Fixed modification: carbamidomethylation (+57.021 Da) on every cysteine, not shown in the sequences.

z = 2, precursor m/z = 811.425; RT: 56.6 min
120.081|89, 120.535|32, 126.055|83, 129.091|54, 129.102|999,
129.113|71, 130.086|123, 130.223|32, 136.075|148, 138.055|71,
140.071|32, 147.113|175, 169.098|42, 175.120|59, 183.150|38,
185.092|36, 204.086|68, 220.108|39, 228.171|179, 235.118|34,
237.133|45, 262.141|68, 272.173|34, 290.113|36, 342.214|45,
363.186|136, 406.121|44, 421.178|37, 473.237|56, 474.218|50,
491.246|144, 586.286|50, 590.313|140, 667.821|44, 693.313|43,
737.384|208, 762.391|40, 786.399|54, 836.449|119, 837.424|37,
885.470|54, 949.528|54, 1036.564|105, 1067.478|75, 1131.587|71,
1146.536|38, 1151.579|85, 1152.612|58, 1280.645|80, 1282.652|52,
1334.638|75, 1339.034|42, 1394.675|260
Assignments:
ion	m/z
y1 +K	147.11
y2 +D	262.14
y3 +T	363.19
y4 +Q	491.25
y5 +V	590.31
y6 +F	737.38
y7 +V	836.45
y8 +L	949.53
y9 +S	1036.56
y10 +D	1151.58
y11 +E	1280.65
y12 +N	1394.68
b2 +VK	228.17
b3 +N	342.21
b5 +ED	586.29
b7 +SL	786.40
b8 +V	885.47
b10 +FV	1131.59
y1-18	129.10
y1-17	130.09
y4-18	473.24
y4-17	474.22
immonium F	120.08
Matches:
1. VKNEDSLVFVQTDK - 0.99
Chemical formula: C71H116N18O25 | Monoisotopic mass: 1620.8359 Da | Explained intensity: 68% | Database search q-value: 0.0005 | Organism: Homo sapiens | Measured neutral mass: 1620.835 Da | Peptide ends: one end was not made by the enzyme | Residues whose order the peaks leave open: V1-K2

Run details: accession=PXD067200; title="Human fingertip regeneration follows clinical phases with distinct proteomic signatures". Sample: Homo sapiens. Sample conditions: material: wound fluid; clinical group: fingertip amputation wound; treatment: silicone finger cap. Digestion: trypsin. The spectra were recorded on Q Exactive HF.